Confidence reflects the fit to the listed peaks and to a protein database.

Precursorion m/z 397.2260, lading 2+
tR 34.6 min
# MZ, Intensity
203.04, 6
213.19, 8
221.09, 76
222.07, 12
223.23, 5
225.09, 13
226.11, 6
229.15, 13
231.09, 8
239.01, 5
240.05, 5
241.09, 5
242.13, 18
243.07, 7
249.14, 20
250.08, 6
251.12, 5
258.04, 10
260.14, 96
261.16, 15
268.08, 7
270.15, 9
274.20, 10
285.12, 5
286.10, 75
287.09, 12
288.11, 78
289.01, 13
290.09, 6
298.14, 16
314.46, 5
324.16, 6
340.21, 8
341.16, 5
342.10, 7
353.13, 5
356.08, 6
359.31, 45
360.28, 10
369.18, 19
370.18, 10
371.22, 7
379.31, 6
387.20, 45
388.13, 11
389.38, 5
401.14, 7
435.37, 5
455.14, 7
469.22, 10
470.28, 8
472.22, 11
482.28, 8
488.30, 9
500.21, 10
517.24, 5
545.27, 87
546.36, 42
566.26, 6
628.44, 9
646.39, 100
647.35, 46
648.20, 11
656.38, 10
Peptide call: FTGEVLK (confident, 99%)
Formula: C37H60N8O11 | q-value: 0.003 | Neutral mass: 792.437 Da | Cleavage: one end was not made by the enzyme | Residues the ladder does not order: L6-K7
Interpreted peaks:
y2 260.14
y3 359.31
y4 488.30
y5 545.27
y6 646.39
b2 249.14
y2-H2O 242.13
b2-H2O 231.09
b3-H2O 288.11
a2 221.09
y3 isotope 360.28
y5 isotope 546.36

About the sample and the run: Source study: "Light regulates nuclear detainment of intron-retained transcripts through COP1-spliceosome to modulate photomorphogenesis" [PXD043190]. Origin (species): Arabidopsis thaliana. The study asks how light and the E3 ligase COP1 control intron retention and nuclear detainment of intron-retained transcripts through the spliceosome during Arabidopsis seedling photomorphogenesis. For this proteomics part, tagged dominant cop1-6 suppressor proteins (DCS1–DCS6) were immunoprecipitated from overexpression lines, and co-purified proteins were identified to define the DCS interactomes and their links to the spliceosome. Conditions of this sample: genotype: DCS5 overexpression (YFP tag); treatment: immunoprecipitation bait DCS5 (YFP tag). Peptides were produced with trypsin as the protease. Mass spectrometer Orbitrap Fusion, fragmentation HCD. Fragments were measured at unit resolution, so match them within 0.5 m/z.